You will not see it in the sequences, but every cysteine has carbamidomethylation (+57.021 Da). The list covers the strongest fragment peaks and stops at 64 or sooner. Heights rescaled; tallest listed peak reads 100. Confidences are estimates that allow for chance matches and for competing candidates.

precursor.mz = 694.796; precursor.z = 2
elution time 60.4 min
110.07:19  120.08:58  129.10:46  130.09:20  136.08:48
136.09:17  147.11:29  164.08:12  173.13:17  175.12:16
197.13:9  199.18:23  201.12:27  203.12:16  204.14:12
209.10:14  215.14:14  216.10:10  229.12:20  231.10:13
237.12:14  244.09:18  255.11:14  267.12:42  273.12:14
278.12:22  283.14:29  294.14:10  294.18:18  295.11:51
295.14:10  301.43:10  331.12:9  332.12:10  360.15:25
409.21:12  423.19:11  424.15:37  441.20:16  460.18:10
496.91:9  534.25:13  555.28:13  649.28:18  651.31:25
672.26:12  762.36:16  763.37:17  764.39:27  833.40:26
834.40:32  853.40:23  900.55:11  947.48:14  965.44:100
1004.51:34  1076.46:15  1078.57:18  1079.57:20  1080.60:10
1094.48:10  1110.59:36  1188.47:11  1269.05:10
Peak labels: 147.11 [y1] | 294.18 [y2] | 409.21 [y3] | 965.44 [y8] | 1094.48 [y9] | 295.11 [b2] | 424.15 [b3] | 129.10 [y1-H2O] | 130.09 [y1-NH3] | 1076.46 [y9-H2O] | 360.15 [b3-CH4SO] | 267.12 [a2] | 672.26 [int. PACLDD] | 120.08 [imm F]
Best candidate: M[+15.9949]FEPACLDDFK (99%)
Elemental formula: C61H89N13O20S2 | Calculated mass: 1387.5788 Da | Bond coverage: 5 of 10 | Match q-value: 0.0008

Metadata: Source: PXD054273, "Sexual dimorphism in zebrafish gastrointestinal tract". The sample derives from Danio rerio. Recorded for this sample: material: gastrointestinal tract. Digest: trypsin. Acquired on Q Exactive HF with HCD.